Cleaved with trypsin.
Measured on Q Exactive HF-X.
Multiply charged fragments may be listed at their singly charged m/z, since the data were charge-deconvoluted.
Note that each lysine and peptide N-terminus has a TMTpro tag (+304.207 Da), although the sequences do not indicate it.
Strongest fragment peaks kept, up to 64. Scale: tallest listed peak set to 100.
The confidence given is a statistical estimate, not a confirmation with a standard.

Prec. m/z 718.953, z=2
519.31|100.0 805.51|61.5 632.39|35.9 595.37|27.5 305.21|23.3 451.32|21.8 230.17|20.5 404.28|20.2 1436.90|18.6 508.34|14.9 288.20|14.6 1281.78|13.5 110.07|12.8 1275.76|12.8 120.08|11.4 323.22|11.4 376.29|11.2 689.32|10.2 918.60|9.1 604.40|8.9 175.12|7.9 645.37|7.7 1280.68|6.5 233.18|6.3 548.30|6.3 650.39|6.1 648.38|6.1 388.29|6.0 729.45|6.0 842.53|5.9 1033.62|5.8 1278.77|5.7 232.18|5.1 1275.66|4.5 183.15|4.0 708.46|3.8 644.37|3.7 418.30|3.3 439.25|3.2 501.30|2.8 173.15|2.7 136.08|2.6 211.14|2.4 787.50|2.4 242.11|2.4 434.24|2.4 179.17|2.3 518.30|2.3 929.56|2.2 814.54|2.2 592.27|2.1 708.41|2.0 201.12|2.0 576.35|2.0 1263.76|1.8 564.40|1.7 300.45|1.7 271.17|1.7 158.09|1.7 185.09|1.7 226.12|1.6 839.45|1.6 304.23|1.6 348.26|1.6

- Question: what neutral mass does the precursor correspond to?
  Applying (m/z − 1.00728) × 2 yields 1435.891 Da.

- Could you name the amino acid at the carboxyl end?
  K = lysine.

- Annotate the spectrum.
  b2	519.31
y5	805.51
b3	632.39
y3	595.37
whole tag	305.21
y1	451.32
b1	404.28
p	1436.90
y2	508.34
a1	376.29
y6	918.60
a3	604.40
b4	729.45
b5	842.53
y7	1033.62
IP-CO internal	183.15
y4	708.46
b2-H2O	501.30
IP internal	211.14
y5-H2O	787.50
b6	929.56
a5	814.54
IS internal	201.12

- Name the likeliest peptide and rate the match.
  VDIPISGK
Confidence: near certain
Lower-ranked matches: none in contention

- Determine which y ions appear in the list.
  y1, y2, y3, y4, y5, y6 and y7.

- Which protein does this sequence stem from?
  Titin (TTN, Q8WZ42), residues 27423 to 27430.

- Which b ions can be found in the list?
  b1, b2, b3, b4, b5 and b6.

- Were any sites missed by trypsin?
  No.